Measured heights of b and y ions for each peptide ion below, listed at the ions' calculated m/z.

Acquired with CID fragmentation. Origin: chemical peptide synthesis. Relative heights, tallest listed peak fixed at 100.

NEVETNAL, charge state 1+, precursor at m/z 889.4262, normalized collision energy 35
{317.182, 1} "y3"
{343.161, 7} "b3"
{418.230, 5} "y4"
{472.204, 12} "b4"
{547.272, 9} "y5"
{573.251, 11} "b5"
{646.341, 10} "y6"
{687.294, 16} "b6"
{758.332, 100} "b7"
{775.383, 1} "y7"

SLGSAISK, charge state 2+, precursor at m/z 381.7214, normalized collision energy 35
{147.113, 1} "y1"
{201.123, 35} "b2"
{209.637, 1} "y4^2"
{234.145, 1} "y2"
{253.153, 1} "y5^2"
{258.145, 1} "b3"
{281.663, 1} "y6^2"
{338.205, 1} "y7^2"
{345.177, 1} "b4"
{347.229, 1} "y3"
{416.214, 1} "b5"
{418.266, 1} "y4"
{505.298, 2} "y5"
{529.298, 1} "b6"
{562.320, 100} "y6"
{616.330, 1} "b7"
{675.404, 1} "y7"

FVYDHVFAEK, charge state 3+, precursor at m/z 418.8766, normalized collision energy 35
{147.113, 1} "y1"
{174.100, 1} "y3^2"
{247.144, 12} "b2"
{276.155, 1} "y2"
{297.168, 1} "y5^2"
{331.650, 1} "b5^2"
{347.193, 1} "y3"
{365.698, 5} "y6^2"
{381.184, 2} "b6^2"
{410.207, 1} "b3"
{423.211, 1} "y7^2"
{454.719, 1} "b7^2"
{490.237, 1} "b8^2"
{494.261, 3} "y4"
{504.743, 100} "y8^2"
{525.234, 1} "b4"
{554.277, 10} "y9^2"
{554.759, 6} "b9^2"
{593.329, 1} "y5"
{662.293, 1} "b5"
{730.388, 1} "y6"
{761.362, 1} "b6"
{845.415, 1} "y7"
{908.430, 1} "b7"
{979.467, 1} "b8"
{1008.479, 1} "y8"

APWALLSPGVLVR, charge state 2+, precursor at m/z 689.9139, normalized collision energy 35
{274.187, 1} "y2"
{355.176, 13} "b3"
{364.227, 1} "y7^2"
{387.271, 6} "y3"
{426.214, 13} "b4"
{477.311, 1} "y9^2"
{486.340, 1} "y4"
{539.298, 30} "b5"
{543.361, 5} "y5"
{605.869, 5} "y11^2"
{640.414, 78} "y6"
{652.382, 49} "b6"
{654.395, 7} "y12^2"
{727.446, 100} "y7"
{739.414, 18} "b7"
{836.466, 1} "b8"
{840.530, 63} "y8"
{893.488, 1} "b9"
{953.614, 27} "y9"
{992.556, 4} "b10"
{1024.651, 14} "y10"
{1105.641, 1} "b11"
{1204.709, 3} "b12"
{1210.731, 5} "y11"

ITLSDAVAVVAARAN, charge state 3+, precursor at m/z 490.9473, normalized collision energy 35
{204.098, 8} "y2"
{215.139, 11} "b2"
{216.122, 2} "y4^2"
{251.640, 6} "y5^2"
{301.174, 22} "y6^2"
{328.223, 5} "b3"
{350.709, 12} "y7^2"
{360.199, 32} "y3"
{386.227, 34} "y8^2"
{415.255, 7} "b4"
{431.236, 97} "y4"
{435.761, 100} "y9^2"
{471.280, 42} "y10^2"
{502.273, 97} "y5"
{530.282, 3} "b5"
{601.319, 51} "b6"
{601.342, 51} "y6"
{628.852, 50} "y13^2"
{634.372, 34} "b13^2"
{669.891, 62} "b14^2"
{679.375, 12} "y14^2"
{700.388, 23} "b7"
{700.410, 23} "y7"
{771.425, 23} "b8"
{771.447, 23} "y8"
{870.493, 65} "b9"
{870.516, 65} "y9"
{969.562, 5} "b10"
{1040.599, 2} "b11"

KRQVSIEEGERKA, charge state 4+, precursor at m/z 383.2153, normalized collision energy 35
{143.105, 1} "b2^2"
{171.448, 2} "b4^3"
{187.443, 22} "y5^3"
{187.629, 22} "y3^2"
{207.135, 2} "b3^2"
{218.150, 1} "y2"
{230.457, 1} "y6^3"
{238.154, 1} "b6^3"
{252.150, 2} "y4^2"
{256.669, 5} "b4^2"
{280.661, 100} "y5^2"
{285.203, 3} "b2"
{324.182, 4} "b8^3"
{340.177, 11} "y9^3"
{345.182, 49} "y6^2"
{356.727, 14} "b6^2"
{409.704, 47} "y7^2"
{421.248, 9} "b7^2"
{438.237, 4} "b11^3"
{466.246, 70} "y8^2"
{467.920, 34} "y12^3"
{485.769, 26} "b8^2"
{503.294, 2} "y4"
{509.762, 85} "y9^2"
{512.330, 2} "b4"
{514.280, 6} "b9^2"
{559.296, 3} "y10^2"
{560.315, 9} "y5"
{578.801, 14} "b10^2"
{599.362, 1} "b5"
{623.325, 2} "y11^2"
{689.358, 6} "y6"
{712.446, 2} "b6"
{818.400, 2} "y7"
{841.489, 1} "b7"